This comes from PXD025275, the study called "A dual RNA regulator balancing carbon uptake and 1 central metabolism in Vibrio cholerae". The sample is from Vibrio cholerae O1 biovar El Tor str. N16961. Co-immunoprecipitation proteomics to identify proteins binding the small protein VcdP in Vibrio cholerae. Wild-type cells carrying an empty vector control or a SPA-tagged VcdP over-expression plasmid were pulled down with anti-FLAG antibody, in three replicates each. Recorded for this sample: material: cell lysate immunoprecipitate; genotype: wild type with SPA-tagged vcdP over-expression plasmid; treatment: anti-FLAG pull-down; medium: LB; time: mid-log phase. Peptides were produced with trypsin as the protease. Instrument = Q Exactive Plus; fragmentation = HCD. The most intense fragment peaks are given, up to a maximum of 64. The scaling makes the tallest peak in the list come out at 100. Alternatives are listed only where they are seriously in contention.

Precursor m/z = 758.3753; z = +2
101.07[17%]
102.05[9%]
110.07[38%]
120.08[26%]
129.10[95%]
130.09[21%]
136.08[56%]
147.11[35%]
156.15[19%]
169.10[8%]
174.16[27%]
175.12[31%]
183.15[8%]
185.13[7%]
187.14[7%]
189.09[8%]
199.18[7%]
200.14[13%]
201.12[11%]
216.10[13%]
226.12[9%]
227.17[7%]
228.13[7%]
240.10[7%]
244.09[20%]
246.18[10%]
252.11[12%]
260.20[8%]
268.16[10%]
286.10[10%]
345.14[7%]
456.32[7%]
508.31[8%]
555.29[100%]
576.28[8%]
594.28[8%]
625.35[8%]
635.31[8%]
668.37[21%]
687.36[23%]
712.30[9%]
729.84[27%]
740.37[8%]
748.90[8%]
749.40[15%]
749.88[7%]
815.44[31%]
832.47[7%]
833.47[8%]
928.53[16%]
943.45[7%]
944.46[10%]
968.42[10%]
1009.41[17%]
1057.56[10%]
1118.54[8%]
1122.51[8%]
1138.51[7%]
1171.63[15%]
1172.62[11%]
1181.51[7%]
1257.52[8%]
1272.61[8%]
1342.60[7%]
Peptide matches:
* NETNELFIPPGER - firm
Elemental formula: C66H102N18O23
Error: -0.3 ppm
Matched intensity: 29%
Backbone bonds with an ion: 8 of 12
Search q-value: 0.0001
Protein's organism: Vibrio cholerae
Measured neutral mass: 1514.736 Da
Order taken from the database: N1-E2, P9-E12
Fragment annotation: y1 +R = 175.12, y5 = 555.29, y6 +I = 668.37, y7 +F = 815.44, y8 +L = 928.53, y9 +E = 1057.56, b2 +NE = 244.09, b3 +T = 345.14, b8-H2O = 943.45, a2 = 216.10, E immonium = 102.05, F immonium = 120.08